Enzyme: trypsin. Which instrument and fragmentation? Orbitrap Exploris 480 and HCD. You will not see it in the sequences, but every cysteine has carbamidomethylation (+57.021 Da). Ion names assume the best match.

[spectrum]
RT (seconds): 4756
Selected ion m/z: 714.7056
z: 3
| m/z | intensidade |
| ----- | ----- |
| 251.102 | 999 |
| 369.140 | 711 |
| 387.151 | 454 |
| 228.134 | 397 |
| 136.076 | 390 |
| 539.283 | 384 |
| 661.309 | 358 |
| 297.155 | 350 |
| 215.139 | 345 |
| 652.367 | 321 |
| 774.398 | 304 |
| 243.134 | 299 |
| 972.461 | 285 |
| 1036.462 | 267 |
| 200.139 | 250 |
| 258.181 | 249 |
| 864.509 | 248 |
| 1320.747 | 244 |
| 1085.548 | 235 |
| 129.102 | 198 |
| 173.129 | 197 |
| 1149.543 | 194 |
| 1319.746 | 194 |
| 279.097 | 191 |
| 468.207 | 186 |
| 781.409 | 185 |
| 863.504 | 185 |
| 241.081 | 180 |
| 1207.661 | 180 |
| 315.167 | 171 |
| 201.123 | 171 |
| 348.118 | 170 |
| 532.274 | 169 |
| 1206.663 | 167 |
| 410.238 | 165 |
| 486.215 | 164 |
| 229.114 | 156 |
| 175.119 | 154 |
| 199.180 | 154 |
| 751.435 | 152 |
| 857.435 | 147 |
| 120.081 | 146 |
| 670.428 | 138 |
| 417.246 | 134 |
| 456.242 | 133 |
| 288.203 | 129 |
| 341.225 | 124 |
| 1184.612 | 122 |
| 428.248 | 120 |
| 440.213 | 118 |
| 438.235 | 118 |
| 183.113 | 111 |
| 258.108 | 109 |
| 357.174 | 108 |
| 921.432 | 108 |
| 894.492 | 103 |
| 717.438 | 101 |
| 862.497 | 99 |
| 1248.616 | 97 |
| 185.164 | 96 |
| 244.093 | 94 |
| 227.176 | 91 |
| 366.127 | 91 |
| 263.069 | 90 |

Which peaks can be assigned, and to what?
m/z 175.119: y1
m/z 215.139: a2
m/z 243.134: b2
m/z 288.203: y2
m/z 297.155: int PAQ
m/z 410.238: int PAQL
m/z 417.246: y3
m/z 532.274: y4
m/z 539.283: b5
m/z 652.367: b6
m/z 661.309: y5
m/z 774.398: y6
m/z 781.409: b7
m/z 857.435: y14-H2O(2+)
m/z 894.492: b8
m/z 921.432: y7
m/z 972.461: y8-CH4SO
m/z 1036.462: y8
m/z 1085.548: y9-CH4SO
m/z 1149.543: y9
m/z 1184.612: y10-CH4SO
m/z 1248.616: y10

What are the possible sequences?
IEPAQLEIVLDM[Oxidation]LEDELR
Match confidence: near certain
Could also be: none in contention

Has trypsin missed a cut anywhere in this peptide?
None.

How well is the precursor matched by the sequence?
The deviation from the calculated m/z of 714.7048 is +1.1 ppm.

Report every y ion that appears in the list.
y1, y2, y3, y4, y5, y6, y7, y8, y9 and y10.